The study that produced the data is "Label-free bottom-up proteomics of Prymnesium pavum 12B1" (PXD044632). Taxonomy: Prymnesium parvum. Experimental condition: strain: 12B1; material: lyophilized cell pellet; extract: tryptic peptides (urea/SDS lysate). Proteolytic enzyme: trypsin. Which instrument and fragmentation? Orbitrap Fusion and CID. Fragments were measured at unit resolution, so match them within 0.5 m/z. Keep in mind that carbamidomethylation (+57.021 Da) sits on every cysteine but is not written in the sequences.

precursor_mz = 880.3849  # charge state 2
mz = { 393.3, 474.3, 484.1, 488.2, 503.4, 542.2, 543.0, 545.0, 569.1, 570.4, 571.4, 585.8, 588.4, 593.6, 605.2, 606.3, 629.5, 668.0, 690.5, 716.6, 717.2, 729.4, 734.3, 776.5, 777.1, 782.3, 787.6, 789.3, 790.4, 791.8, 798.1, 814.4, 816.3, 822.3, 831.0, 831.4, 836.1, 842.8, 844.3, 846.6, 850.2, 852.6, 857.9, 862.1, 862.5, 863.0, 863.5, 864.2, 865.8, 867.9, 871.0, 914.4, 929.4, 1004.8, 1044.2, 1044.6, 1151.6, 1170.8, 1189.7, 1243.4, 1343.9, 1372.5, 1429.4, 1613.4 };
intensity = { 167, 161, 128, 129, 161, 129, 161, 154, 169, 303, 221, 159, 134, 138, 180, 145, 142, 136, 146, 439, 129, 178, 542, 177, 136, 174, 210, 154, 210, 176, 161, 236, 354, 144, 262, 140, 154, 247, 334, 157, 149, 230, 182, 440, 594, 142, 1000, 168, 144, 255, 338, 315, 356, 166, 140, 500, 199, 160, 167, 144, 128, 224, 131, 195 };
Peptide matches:
- [Formyl]-RGAEEEGGDDGAAEGAIK: 0.40
- something else: 0.60
Fragment ions:
588.4  y6
716.6  y8 +GA
831.4  y9 +D
1189.7  y13
814.4  b8
929.4  b9 +D
1044.6  b10 +D
1243.4  b13 +GAA
1372.5  b14 +E
570.4  y6-H2O
729.4  a7
871.0  precursor-H2O^2